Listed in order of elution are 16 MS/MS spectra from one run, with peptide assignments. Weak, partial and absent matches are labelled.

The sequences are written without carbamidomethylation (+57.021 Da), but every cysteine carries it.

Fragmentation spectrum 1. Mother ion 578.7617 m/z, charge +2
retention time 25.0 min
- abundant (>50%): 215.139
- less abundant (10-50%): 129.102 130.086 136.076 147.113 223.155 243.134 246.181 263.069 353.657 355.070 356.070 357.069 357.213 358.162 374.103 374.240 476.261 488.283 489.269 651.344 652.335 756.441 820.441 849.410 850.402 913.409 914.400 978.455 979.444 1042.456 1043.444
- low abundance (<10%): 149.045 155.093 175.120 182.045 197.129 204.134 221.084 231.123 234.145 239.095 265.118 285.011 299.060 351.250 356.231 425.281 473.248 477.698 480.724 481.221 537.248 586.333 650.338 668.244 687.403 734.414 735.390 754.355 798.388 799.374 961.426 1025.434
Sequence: LEDM[Oxidation]YN[Deamidated]QVK - 98%
Calculated monoisotopic mass: 1155.5118 Da; Backbone bonds with an ion: 8 of 8; Precursor neutral mass: 1155.509 Da
Assignments:
| m/z | ion |
|---|---|
| 215.14 | a2 |
| 243.13 | b2 |
| 147.11 | y1 |
| 914.40 | y7 |
| 850.40 | y7-CH4SO |
| 136.08 | imm. Y |
| 129.10 | y1-H2O |
| 652.34 | y5 |
| 246.18 | y2 |
| 489.27 | y4 |
| 1043.44 | y8 |
| 130.09 | y1-NH3 |
| 374.24 | y3 |
| 358.16 | b3 |
| 979.44 | y8-CH4SO |
| 263.07 | internal DM[Oxidation] |
| 357.21 | y3-NH3 |
| 799.37 | y6 |
| 356.23 | y3-H2O |
| 1025.43 | y8-H2O |

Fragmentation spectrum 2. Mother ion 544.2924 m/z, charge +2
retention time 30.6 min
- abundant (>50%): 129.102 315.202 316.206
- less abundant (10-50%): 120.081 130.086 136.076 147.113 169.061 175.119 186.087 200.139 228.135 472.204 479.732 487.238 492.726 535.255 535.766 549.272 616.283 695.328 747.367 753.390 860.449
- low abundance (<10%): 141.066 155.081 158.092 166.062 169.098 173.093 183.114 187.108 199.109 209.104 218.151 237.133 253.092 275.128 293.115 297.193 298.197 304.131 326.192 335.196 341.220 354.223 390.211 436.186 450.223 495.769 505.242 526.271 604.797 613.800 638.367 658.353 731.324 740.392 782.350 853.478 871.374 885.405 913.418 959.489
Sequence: NLLFKDSTK + a sodium ion in place of a proton (+21.982 Da) (site open) - 90%
Precursor neutral mass: 1086.570 Da
Assignments:
| m/z | ion |
|---|---|
| 129.10 | y1-H2O |
| 147.11 | y1 |
| 200.14 | a2 |
| 860.45 | y7 |
| 228.14 | b2 |
| 747.37 | y6 |
| 130.09 | y1-NH3 |
| 472.20 | y4 |
| 120.08 | imm. F |
| 753.39 | b6 |
| 341.22 | b3 |
| 335.20 | y3 |

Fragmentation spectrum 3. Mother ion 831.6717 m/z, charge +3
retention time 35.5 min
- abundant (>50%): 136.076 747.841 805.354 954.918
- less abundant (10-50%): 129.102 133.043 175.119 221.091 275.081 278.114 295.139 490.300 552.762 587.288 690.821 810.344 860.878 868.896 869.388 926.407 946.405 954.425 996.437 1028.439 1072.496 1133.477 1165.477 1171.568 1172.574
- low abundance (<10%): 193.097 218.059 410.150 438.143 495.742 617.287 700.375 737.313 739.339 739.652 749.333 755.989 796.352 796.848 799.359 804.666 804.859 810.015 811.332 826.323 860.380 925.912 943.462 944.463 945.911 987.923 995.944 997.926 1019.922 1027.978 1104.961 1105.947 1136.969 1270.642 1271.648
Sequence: YGGCM[Oxidation]GNQN[Deamidated]NFENERECLQR - 70% or YGGCM[Oxidation]GN[Deamidated]QNNFENERECLQR - 10% or YGGCM[Oxidation]GNQNN[Deamidated]FENERECLQR - 10% or YGGCM[Oxidation]GNQ[Deamidated]NNFENERECLQR - 5%
Localization is not certain.
Precursor neutral mass: 2491.993 Da
Assignments for the leading candidate:
| m/z | ion |
|---|---|
| 954.92 | y15 2+ |
| 805.35 | y12 2+ |
| 136.08 | imm. Y |
| 747.84 | y11 2+ |
| 869.39 | y13 2+ |
| 996.44 | y16-CH4SO 2+ |
| 1028.44 | y16 2+ |
| 926.41 | y14 2+ |
| 946.41 | y15-NH3 2+ |
| 690.82 | y10 2+ |
| 133.04 | imm. C(cam) |
| 860.88 | y13-NH3 2+ |
| 221.09 | b2 |
| 552.76 | y8 2+ |
| 1133.48 | y19-CH4SO 2+ |
| 175.12 | y1 |
| 810.34 | precursor-CH4SO 3+ |
| 1165.48 | y19 2+ |
| 275.08 | internal GGC |
| 278.11 | b3 |
| 796.85 | y12-NH3 2+ |
| 410.15 | a4 |
| 617.29 | y9 2+ |
| 945.91 | y15-H2O 2+ |
| 860.38 | y13-H2O 2+ |
| 1019.92 | y16-NH3 2+ |
| 1136.97 | y18 2+ |
| 739.34 | y11-NH3 2+ |
| 438.14 | b4 |
| 495.74 | y7 2+ |
| 1104.96 | y18-CH4SO 2+ |
| 218.06 | internal GC |
| 193.10 | a2 |
| 796.35 | y12-H2O 2+ |

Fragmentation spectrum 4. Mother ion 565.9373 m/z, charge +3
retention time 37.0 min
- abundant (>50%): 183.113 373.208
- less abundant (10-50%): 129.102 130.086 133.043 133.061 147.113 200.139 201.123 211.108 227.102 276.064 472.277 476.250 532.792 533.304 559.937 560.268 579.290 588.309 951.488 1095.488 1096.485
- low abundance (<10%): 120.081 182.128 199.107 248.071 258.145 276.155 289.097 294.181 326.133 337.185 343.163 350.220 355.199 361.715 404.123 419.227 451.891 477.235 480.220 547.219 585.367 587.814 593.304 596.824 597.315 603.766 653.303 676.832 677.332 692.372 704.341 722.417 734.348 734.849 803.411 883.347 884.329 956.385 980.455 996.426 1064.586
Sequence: QVDCQ[Deamidated]LNDHIVPEK - 75% or Q[Deamidated]VDCQLNDHIVPEK - 25%
Localization is not certain.
Precursor neutral mass: 1694.790 Da
Assignments for the leading candidate:
| m/z | ion |
|---|---|
| 373.21 | y3 |
| 147.11 | y1 |
| 129.10 | y1-H2O |
| 211.11 | b2-NH3 |
| 532.79 | y9 2+ |
| 130.09 | y1-NH3 |
| 133.04 | imm. C(cam) |
| 200.14 | a2 |
| 227.10 | internal PE |
| 472.28 | y4 |
| 276.06 | internal DC |
| 588.31 | y10-H2O 2+ |
| 560.27 | precursor-NH3 3+ |
| 476.25 | y8 2+ |
| 951.49 | y8 |
| 559.94 | precursor-H2O 3+ |
| 734.85 | y12 2+ |
| 547.22 | b9-H2O 2+ |
| 326.13 | b3-NH3 |
| 276.16 | y2 |
| 199.11 | internal PE-CO |
| 1064.59 | y9 |
| 480.22 | internal LNDH |
| 343.16 | b3 |
| 258.15 | y2-H2O |
| 722.42 | y6 |
| 361.72 | y6 2+ |
| 419.23 | y7 2+ |
| 653.30 | b11-H2O 2+ |
| 603.77 | b10-H2O 2+ |
| 355.20 | y3-H2O |
| 677.33 | y11 2+ |
| 451.89 | y11 3+ |
| 585.37 | y5 |
| 248.07 | internal DC-CO |
| 956.39 | b8-H2O |
| 597.32 | y10 2+ |
| 350.22 | internal HIV |

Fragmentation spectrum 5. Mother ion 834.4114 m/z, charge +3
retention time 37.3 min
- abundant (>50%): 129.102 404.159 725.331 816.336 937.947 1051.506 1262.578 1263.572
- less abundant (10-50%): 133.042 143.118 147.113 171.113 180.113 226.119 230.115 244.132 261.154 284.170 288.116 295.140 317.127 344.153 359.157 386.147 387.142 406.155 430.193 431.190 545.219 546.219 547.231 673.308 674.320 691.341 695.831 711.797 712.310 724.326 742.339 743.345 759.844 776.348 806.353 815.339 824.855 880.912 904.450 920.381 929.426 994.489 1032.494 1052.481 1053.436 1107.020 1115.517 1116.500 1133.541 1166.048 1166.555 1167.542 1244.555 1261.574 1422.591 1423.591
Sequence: VATQNINELEQQTQTQ[Deamidated]QRENK - 45% or VATQNINELEQQTQTQQ[Deamidated]RENK - 40%
Localization is not certain.
Precursor neutral mass: 2500.212 Da
Assignments for the leading candidate:
| m/z | ion |
|---|---|
| 937.95 | y15 2+ |
| 129.10 | y1-H2O |
| 1051.51 | y17 2+ |
| 244.13 | y2-NH3 |
| 171.11 | b2 |
| 994.49 | y16 2+ |
| 359.16 | internal QTQ[Deamidated] |
| 143.12 | a2 |
| 1166.56 | y19 2+ 13C |
| 904.45 | y7 |
| 1133.54 | y9 |
| 147.11 | y1 |
| 880.91 | y14 2+ |
| 1166.05 | y19 2+ |
| 929.43 | y15-NH3 2+ |
| 1107.02 | y18-NH3 2+ |
| 1032.49 | y8 |
| 1115.52 | y18 2+ |
| 261.15 | y2 |
| 344.15 | internal TQN |

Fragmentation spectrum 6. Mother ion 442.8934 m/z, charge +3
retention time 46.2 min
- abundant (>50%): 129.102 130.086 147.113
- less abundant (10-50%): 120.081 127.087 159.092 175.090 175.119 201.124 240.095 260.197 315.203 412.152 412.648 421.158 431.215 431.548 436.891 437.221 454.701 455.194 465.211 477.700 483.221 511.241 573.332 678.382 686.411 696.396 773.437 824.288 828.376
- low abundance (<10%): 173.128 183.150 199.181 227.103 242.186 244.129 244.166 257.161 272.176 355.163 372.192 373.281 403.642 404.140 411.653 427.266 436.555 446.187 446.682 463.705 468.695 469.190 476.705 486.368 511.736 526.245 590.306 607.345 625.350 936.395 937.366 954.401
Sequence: KDQQMADLILK plus an aluminium ion in place of three protons (+23.958 Da), site not determined - 90%
Precursor neutral mass: 1325.658 Da
Assignments:
| m/z | ion |
|---|---|
| 129.10 | y1-H2O |
| 147.11 | y1 |
| 130.09 | y1-NH3 |
| 260.20 | y2 |
| 437.22 | precursor-NH3 3+ |
| 412.65 | b7-NH3 2+ |
| 436.89 | precursor-H2O 3+ |
| 483.22 | b4-NH3 |
| 824.29 | b7-NH3 |
| 412.15 | b7-H2O 2+ |
| 477.70 | b8 2+ |
| 421.16 | b7 2+ |
| 678.38 | y6-H2O |
| 937.37 | b8-NH3 |
| 486.37 | y4 |
| 244.13 | b2 |
| 607.35 | y5-H2O |
| 373.28 | y3 |
| 372.19 | b3 |
| 242.19 | y2-H2O |
| 468.70 | b8-H2O 2+ |
| 954.40 | b8 |
| 625.35 | y5 |
| 469.19 | b8-NH3 2+ |
| 227.10 | b2-NH3 |
| 355.16 | b3-NH3 |

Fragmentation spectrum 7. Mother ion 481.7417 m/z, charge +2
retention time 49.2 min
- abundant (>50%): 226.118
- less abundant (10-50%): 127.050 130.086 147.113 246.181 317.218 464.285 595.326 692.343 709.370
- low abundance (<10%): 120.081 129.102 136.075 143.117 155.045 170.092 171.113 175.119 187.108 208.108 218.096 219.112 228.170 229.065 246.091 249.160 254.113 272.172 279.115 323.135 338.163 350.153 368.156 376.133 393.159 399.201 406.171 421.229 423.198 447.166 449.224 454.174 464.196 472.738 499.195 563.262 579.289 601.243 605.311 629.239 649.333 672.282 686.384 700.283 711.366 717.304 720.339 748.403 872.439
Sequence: N[Ammonia-loss]GVNMFAVK - 70% or another sequence or form - 30%
Precursor neutral mass: 961.469 Da
Assignments:
| m/z | ion |
|---|---|
| 226.12 | a3 |
| 147.11 | y1 |
| 709.37 | y6 |
| 464.29 | y4 |
| 130.09 | y1-NH3 |
| 246.18 | y2 |
| 317.22 | y3 |
| 595.33 | y5 |
| 692.34 | y6-NH3 |
| 127.05 | a2 |
| 254.11 | b3 |
| 129.10 | y1-H2O |
| 464.20 | internal NMFA |
| 393.16 | internal NMF |
| 350.15 | internal MFA |
| 246.09 | internal NM |
| 120.08 | imm. F |
| 368.16 | b4 |
| 218.10 | internal NM-CO |
| 219.11 | internal FA |
| 155.05 | b2 |
| 279.12 | internal MF |
| 228.17 | y2-H2O |
| 499.20 | b5 |
| 472.74 | precursor-H2O 2+ |
| 629.24 | b6-NH3 |
| 171.11 | internal AV |
| 449.22 | internal MFAV |
| 717.30 | b7 |
| 143.12 | internal AV-CO |

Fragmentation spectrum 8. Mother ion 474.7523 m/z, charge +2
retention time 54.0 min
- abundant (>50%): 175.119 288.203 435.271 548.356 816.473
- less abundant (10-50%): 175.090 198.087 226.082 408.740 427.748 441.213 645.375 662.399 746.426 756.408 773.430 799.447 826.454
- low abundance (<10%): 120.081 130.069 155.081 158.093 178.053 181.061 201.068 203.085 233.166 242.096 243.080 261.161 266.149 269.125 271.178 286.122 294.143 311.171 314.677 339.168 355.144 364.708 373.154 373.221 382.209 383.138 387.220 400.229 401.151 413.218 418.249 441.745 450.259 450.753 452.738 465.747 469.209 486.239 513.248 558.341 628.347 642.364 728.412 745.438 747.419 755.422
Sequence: MATN[Ammonia-loss]LFIR - 75% or another sequence or form - 25%
Precursor neutral mass: 947.490 Da
Assignments:
| m/z | ion |
|---|---|
| 435.27 | y3 |
| 175.12 | y1 |
| 288.20 | y2 |
| 548.36 | y4 |
| 175.09 | a2 |
| 746.43 | y6 |
| 799.45 | y7-H2O |
| 645.38 | y5 |
| 465.75 | precursor-H2O 2+ |
| 400.23 | y7-H2O 2+ |
| 373.15 | a4 |
| 203.09 | b2 |
| 120.08 | imm. F |
| 271.18 | y2-NH3 |
| 383.14 | b4-H2O |
| 158.09 | y1-NH3 |
| 314.68 | y5-NH3 2+ |
| 401.15 | b4 |
| 286.12 | b3-H2O |
| 233.17 | internal LF-CO |
| 628.35 | y5-NH3 |
| 261.16 | internal LF |
| 364.71 | y6-H2O 2+ |
| 418.25 | y3-NH3 |
| 728.41 | y6-H2O |

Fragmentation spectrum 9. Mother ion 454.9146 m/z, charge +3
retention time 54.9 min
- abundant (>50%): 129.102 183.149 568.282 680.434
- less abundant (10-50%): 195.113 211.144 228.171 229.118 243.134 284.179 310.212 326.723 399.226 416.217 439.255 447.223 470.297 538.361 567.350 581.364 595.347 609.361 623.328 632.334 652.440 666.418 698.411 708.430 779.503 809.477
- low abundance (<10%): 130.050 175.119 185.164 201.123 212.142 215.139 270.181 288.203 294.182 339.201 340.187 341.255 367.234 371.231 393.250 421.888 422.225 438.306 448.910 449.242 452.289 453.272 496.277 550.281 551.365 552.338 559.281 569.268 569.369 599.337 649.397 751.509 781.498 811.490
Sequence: VKLEPIVEELR with a calcium ion in place of two protons (+37.947 Da); the site is not settled - 90%
Precursor neutral mass: 1361.722 Da
Assignments:
| m/z | ion |
|---|---|
| 680.43 | b6 |
| 568.28 | y9 2+ |
| 632.33 | y10 2+ |
| 211.14 | b2-NH3 |
| 439.26 | internal EPIV |
| 779.50 | b7 |
| 567.35 | b5 |
| 470.30 | b4 |
| 447.22 | y7 2+ |
| 310.21 | internal PIV |
| 228.17 | b2 |
| 243.13 | internal LE |
| 284.18 | b5 2+ |
| 652.44 | a6 |
| 623.33 | y10-H2O 2+ |
| 340.19 | internal LEP |
| 453.27 | b4-NH3 |
| 559.28 | y9-H2O 2+ |
| 449.24 | precursor-NH3 3+ |
| 371.23 | internal KLE |
| 288.20 | y2 |
| 175.12 | y1 |
| 215.14 | internal LE-CO |
| 751.51 | a7 |
| 448.91 | precursor-H2O 3+ |
| 452.29 | b4-H2O |
| 341.26 | b3 |

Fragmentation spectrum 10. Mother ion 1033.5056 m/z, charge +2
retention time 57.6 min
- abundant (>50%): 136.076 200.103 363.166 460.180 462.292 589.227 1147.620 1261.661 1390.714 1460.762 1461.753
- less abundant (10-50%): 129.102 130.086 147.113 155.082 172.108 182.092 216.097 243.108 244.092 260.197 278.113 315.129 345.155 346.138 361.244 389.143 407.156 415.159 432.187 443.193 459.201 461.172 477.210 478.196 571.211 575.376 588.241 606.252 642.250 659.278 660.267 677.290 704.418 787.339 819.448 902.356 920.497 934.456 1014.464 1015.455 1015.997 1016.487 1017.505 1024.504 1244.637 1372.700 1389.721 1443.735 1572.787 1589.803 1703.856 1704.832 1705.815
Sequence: QAYNQ[Deamidated]AQNINTDEITTLK - 90% or QAYN[Deamidated]QAQNINTDEITTLK - 5%
Localization is not certain.
Calculated monoisotopic mass: 2064.9964 Da; Backbone bonds with an ion: 15 of 17; Precursor neutral mass: 2064.997 Da
Assignments for the leading candidate:
| m/z | ion |
|---|---|
| 136.08 | imm. Y |
| 1261.66 | y11 |
| 1461.75 | y13 13C |
| 462.29 | y4 |
| 200.10 | b2 |
| 1460.76 | y13 |
| 589.23 | b5-NH3 |
| 1147.62 | y10 |
| 1390.71 | y12 13C |
| 363.17 | b3 |
| 460.18 | b4-NH3 |
| 1389.72 | y12 |
| 1024.50 | precursor-H2O 2+ |
| 588.24 | b5-H2O |
| 920.50 | y8 |
| 361.24 | y3 |
| 172.11 | a2 |
| 147.11 | y1 |
| 244.09 | internal NQ[Deamidated] |
| 407.16 | internal YNQ[Deamidated] |
| 1703.86 | y15 |
| 704.42 | y6 |
| 1372.70 | y12-NH3 |
| 575.38 | y5 |
| 278.11 | internal YN |
| 660.27 | b6-NH3 |
| 1015.46 | b9-NH3 |
| 659.28 | b6-H2O |
| 260.20 | y2 |
| 182.09 | b2-H2O |
| 478.20 | internal AYNQ[Deamidated] |
| 819.45 | y7 |
| 346.14 | b3-NH3 |
| 1589.80 | y14 |
| 1017.51 | y9-NH3 |
| 477.21 | b4 |
| 606.25 | b5 |
| 243.11 | internal QN |
| 129.10 | y1-H2O |
| 130.09 | y1-NH3 |
| 459.20 | b4-H2O |
| 1443.74 | y13-NH3 |
| 345.16 | b3-H2O |
| 902.36 | b8-NH3 |
| 216.10 | internal NT |
| 1014.46 | b9-H2O |
| 677.29 | b6 |
| 1572.79 | y14-NH3 |
| 315.13 | internal NQ[Deamidated]A |
| 1244.64 | y11-NH3 |
| 787.34 | b7-H2O |

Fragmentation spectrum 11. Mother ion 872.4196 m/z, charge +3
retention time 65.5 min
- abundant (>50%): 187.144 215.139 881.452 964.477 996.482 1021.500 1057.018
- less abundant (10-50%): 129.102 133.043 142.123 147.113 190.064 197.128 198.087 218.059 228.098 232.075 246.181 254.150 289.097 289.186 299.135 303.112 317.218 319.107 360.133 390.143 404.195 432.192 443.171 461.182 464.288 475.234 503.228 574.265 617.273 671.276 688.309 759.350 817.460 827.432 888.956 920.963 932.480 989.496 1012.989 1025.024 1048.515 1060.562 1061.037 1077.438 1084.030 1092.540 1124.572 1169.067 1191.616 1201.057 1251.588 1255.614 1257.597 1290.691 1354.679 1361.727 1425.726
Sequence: ITGCAANSGMNIAVMKN[Deamidated]GVNM[Oxidation]FAVK - 98%
Calculated monoisotopic mass: 2614.2376 Da; Backbone bonds with an ion: 18 of 24; Precursor neutral mass: 2614.237 Da
Assignments:
| m/z | ion |
|---|---|
| 187.14 | a2 |
| 996.48 | y9 |
| 215.14 | b2 |
| 1057.02 | y20 2+ |
| 1021.50 | y19 2+ |
| 964.48 | y18 2+ |
| 881.45 | y8 |
| 1092.54 | y21 2+ |
| 932.48 | y9-CH4SO |
| 1255.61 | y11 |
| 133.04 | imm. C(cam) |
| 129.10 | y1-H2O |
| 390.14 | internal TGCA |
| 920.96 | y17 2+ |
| 1425.73 | y13 |
| 1124.57 | y10 |
| 289.10 | internal GCA |
| 319.11 | internal TGC |
| 1201.06 | y23 2+ |
| 1354.68 | y12 |
| 254.15 | b3-H2O |
| 147.11 | y1 |
| 218.06 | internal GC |
| 1191.62 | y11-CH4SO |
| 246.18 | y2 |
| 817.46 | y8-CH4SO |
| 989.50 | y19-CH4SO 2+ |
| 1169.07 | y23-CH4SO 2+ |
| 1048.52 | y20-NH3 2+ |
| 503.23 | b5 |
| 404.20 | a4 |
| 475.23 | a5 |
| 688.31 | b7 |
| 1361.73 | y13-CH4SO |
| 671.28 | b7-NH3 |
| 317.22 | y3 |
| 574.27 | b6 |
| 432.19 | b4 |
| 232.08 | internal CA |
| 888.96 | y17-CH4SO 2+ |
| 360.13 | internal GCAA |
| 1077.44 | b11 |
| 197.13 | b2-H2O |
| 303.11 | internal CAA |
| 1290.69 | y12-CH4SO |
| 190.06 | internal GC-CO |
| 1012.99 | y19-NH3 2+ |
| 1251.59 | y24 2+ |
| 464.29 | y4 |
| 1084.03 | y21-NH3 2+ |

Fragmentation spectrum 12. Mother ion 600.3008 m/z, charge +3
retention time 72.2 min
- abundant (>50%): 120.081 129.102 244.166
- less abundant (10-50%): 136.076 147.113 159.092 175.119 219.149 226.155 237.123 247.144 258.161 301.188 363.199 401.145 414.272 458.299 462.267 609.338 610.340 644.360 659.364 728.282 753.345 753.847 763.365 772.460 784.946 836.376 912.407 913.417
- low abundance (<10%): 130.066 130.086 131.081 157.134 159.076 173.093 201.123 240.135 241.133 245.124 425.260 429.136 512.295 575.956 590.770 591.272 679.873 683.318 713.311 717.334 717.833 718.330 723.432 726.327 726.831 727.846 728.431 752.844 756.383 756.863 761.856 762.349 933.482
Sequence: ASVM[Oxidation]ADIDALKADITPK with an aluminium ion in place of three protons (+23.958 Da) (unlocalised) - 90%
Precursor neutral mass: 1797.881 Da
Assignments:
| m/z | ion |
|---|---|
| 129.10 | y1-H2O |
| 244.17 | y2 |
| 147.11 | y1 |
| 644.36 | y6 |
| 772.46 | y7 |
| 226.16 | y2-H2O |
| 458.30 | y4 |
| 728.28 | b7 |
| 130.09 | y1-NH3 |
| 159.08 | b2 |
| 240.14 | b3-H2O |
| 727.85 | b14 2+ |
| 131.08 | a2 |

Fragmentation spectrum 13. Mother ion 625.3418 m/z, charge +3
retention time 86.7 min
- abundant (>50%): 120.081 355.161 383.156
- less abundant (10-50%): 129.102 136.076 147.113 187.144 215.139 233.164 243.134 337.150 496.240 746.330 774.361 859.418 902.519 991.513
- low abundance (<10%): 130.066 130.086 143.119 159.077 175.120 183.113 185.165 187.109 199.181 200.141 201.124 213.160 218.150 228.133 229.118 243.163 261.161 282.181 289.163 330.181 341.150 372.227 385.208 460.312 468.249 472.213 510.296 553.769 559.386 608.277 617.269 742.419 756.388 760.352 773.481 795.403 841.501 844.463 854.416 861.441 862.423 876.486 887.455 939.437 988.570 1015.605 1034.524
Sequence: VKNSN[Deamidated]SDLIEDVVTLVK - 45% or VKN[Deamidated]SNSDLIEDVVTLVK - 40% or another sequence or form - 15%
Localization is not certain.
Precursor neutral mass: 1873.004 Da
Assignments for the leading candidate:
| m/z | ion |
|---|---|
| 129.10 | y1-H2O |
| 902.52 | y8 |
| 859.42 | b8 |
| 746.33 | b7 |
| 147.11 | y1 |
| 559.39 | y5 |
| 460.31 | y4 |
| 773.48 | y7 |
| 130.09 | y1-NH3 |
| 1015.61 | y9 |

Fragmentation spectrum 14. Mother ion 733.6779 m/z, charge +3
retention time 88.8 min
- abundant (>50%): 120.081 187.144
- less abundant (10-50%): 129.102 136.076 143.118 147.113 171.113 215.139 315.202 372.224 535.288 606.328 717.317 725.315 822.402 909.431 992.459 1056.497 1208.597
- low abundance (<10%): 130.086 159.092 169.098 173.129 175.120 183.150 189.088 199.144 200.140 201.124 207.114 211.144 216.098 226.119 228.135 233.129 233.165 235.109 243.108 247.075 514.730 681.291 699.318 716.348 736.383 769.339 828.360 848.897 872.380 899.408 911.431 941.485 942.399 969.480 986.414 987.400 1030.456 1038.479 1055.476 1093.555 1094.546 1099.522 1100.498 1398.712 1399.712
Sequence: TLTSVQDFNLFSSEAYGPAK plus an aluminium ion in place of three protons (+23.958 Da), site not determined - 90%
Precursor neutral mass: 2198.012 Da
Assignments:
| m/z | ion |
|---|---|
| 120.08 | imm. F |
| 187.14 | a2 |
| 136.08 | imm. Y |
| 909.43 | y9 |
| 129.10 | y1-H2O |
| 1056.50 | y10 |
| 372.22 | y4 |
| 822.40 | y8 |
| 215.14 | b2 |
| 315.20 | y3 |
| 147.11 | y1 |
| 535.29 | y5 |
| 606.33 | y6 |
| 130.09 | y1-NH3 |
| 201.12 | y2-NH3 |
| 200.14 | y2-H2O |
| 228.14 | internal VQ |
| 189.09 | internal TS |
| 226.12 | internal GPA |
| 207.11 | internal FS-CO |
| 169.10 | internal PA |
| 235.11 | internal FS |

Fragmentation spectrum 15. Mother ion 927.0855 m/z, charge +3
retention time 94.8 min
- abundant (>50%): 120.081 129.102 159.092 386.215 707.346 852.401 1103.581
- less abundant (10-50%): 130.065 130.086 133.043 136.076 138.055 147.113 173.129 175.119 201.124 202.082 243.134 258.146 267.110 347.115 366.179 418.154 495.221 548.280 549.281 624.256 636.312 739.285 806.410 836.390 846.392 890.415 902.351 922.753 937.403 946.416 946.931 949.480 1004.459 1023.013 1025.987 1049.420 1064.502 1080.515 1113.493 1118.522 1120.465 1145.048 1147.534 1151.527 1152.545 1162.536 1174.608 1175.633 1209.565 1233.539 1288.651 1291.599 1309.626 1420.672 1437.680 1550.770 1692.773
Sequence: QFLEGPLYDSN[Deamidated]FDTSDLEASYPGGR - 50% or Q[Deamidated]FLEGPLYDSNFDTSDLEASYPGGR - 20% or QFLEGPLYDSNFDTSDLEASYPGGR as its M+1 isotope - 15% or another sequence or form - 15%
Precursor neutral mass: 2778.235 Da
Assignments for the leading candidate:
| m/z | ion |
|---|---|
| 386.22 | y4 |
| 120.08 | imm. F |
| 707.35 | y7 |
| 636.31 | y6 |
| 836.39 | y8 |
| 136.08 | imm. Y |
| 549.28 | y5 |
| 949.48 | y9 |
| 1064.50 | y10 |
| 1151.53 | y11 |
| 175.12 | y1 |

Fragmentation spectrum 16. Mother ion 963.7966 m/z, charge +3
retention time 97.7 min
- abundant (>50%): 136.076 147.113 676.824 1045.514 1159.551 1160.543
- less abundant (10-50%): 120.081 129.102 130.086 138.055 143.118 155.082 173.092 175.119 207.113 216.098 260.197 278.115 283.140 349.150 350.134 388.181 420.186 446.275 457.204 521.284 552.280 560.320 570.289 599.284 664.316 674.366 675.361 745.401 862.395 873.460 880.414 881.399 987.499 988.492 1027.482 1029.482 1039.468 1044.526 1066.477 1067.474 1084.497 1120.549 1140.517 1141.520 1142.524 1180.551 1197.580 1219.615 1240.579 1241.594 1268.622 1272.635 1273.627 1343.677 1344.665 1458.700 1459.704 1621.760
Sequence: ATQSSLYEFGIAYN[Deamidated]AIDGNQANNWIK - 80% or ATQSSLYEFGIAYNAIDGN[Deamidated]QANNWIK - 15%
Localization is not certain.
Precursor neutral mass: 2888.368 Da
Assignments for the leading candidate:
| m/z | ion |
|---|---|
| 136.08 | imm. Y |
| 1159.55 | y10 |
| 147.11 | y1 |
| 1044.53 | y9 |
| 1142.52 | y10-NH3 |
| 745.40 | y6 |
| 1272.64 | y11 |
| 120.08 | imm. F |
| 260.20 | y2 |
| 570.29 | b6-H2O |
| 1084.50 | b10 |
| 130.09 | y1-NH3 |
| 674.37 | y5 |
| 129.10 | y1-H2O |
| 560.32 | y4 |
| 873.46 | y7 |
| 155.08 | b2-H2O |
| 283.14 | b3-H2O |
| 446.28 | y3 |
| 1459.70 | y13 13C |
| 1197.58 | b11 |
| 350.13 | internal AYN[Deamidated] |
| 1027.48 | b9 |
| 1458.70 | y13 |
| 1067.47 | b10-NH3 |
| 1066.48 | b10-H2O |
| 1268.62 | b12 |
| 880.41 | b8 |
| 987.50 | y8 |
| 1343.68 | y12 |
| 457.20 | b5-H2O |
| 1621.76 | y14 |
| 216.10 | internal QS |
| 388.18 | b4 |
| 173.09 | b2 |
| 1180.55 | b11-NH3 |
| 862.40 | b8-H2O |

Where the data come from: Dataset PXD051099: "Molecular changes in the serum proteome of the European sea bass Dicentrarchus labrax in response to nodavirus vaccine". Taxon: Dicentrarchus labrax. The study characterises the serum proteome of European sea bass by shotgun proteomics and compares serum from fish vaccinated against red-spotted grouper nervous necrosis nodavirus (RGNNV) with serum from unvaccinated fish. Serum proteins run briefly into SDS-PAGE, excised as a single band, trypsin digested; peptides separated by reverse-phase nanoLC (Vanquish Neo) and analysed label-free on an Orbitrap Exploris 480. Conditions of this sample: material: blood serum. Cleavage enzyme: trypsin. Data were collected on Orbitrap Exploris 480.